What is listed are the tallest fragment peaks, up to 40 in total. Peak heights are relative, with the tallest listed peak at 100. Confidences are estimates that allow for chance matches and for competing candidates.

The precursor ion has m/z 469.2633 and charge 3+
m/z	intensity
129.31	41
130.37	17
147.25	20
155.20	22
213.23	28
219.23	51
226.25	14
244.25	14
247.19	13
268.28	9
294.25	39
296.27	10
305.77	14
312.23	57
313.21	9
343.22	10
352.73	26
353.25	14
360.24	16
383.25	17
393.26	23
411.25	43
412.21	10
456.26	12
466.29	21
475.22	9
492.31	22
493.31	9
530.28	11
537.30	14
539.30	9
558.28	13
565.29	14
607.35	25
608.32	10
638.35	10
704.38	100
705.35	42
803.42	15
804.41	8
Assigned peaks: 147.25 is y1 +K; 294.25 is y2 +F; 393.26 is y3 +V; 492.31 is y4 +V; 607.35 is y5 +D; 704.38 is y6 +P; 352.73 is y6^2; 803.42 is y7 +V; 466.29 is y8^2 +K; 247.19 is b2 +M[Oxidation]V; 360.24 is b3 +I; 475.22 is b4 +D; 219.23 is a2; 493.31 is y4 M+1; 608.32 is y5 M+1; 705.35 is y6 M+1; 804.41 is y7 M+1
Potential peptides:
  M[Oxidation]VIDKVPDVVFK (very high)
Modifications: oxidation on M1; Theoretical neutral mass: 1404.7687 Da; Error: -0.4 ppm; Explained intensity: 52%; Organism: Trichodesmium erythraeum; Residues the ladder does not order: M1-V2

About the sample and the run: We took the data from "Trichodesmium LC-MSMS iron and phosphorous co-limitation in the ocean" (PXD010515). Sample organism: Trichodesmium erythraeum IMS101. Conditions of this sample: strain: IMS101. Proteins were cut into peptides with trypsin. Instrument: Orbitrap Fusion. The fragment scans are low resolution (about ±0.5 m/z).